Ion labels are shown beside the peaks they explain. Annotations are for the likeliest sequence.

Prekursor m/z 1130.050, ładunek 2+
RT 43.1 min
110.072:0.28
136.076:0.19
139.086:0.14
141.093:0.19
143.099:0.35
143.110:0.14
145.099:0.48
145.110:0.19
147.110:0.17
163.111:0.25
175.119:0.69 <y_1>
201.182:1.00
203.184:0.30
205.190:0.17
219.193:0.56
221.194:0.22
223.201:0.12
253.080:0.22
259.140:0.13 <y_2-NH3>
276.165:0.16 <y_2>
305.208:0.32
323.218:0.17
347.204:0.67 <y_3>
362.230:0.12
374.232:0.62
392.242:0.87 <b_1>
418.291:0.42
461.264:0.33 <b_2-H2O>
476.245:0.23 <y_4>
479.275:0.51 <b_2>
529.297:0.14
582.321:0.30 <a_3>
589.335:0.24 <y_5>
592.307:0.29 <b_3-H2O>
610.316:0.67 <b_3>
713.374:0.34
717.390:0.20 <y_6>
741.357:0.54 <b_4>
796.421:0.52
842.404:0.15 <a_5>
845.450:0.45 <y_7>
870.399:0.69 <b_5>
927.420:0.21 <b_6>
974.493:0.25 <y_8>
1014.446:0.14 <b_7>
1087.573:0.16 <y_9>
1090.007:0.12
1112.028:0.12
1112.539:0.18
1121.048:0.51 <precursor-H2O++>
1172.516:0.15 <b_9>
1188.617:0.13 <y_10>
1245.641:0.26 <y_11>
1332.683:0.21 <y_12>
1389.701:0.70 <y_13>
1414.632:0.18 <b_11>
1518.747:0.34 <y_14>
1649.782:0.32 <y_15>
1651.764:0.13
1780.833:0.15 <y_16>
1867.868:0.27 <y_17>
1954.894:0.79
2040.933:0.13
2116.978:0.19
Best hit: (+304.21)-SSMMEGSGTLEQQLEATR
Est. probability: 99%
PTMs: an iTRAQ 8-plex tag on the N-terminus | Formula: C84[13C]7H155N26[15N]O35S2 | Theoretical neutral mass: 2258.0826 Da | From protein: Spectrin alpha chain (C7M84_018870, A0A3R7LUE4) | Position in protein: 2174-2191 | Order taken from the database: none

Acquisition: Sample from Penaeus vannamei. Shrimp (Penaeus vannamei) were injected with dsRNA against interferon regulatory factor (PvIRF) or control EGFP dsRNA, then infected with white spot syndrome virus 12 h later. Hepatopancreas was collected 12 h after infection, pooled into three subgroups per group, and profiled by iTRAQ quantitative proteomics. Experimental condition: material: hepatopancreas; treatment: white spot syndrome virus infection; time: 12 h post infection. Protease used: trypsin. These spectra were measured on Q Exactive HF.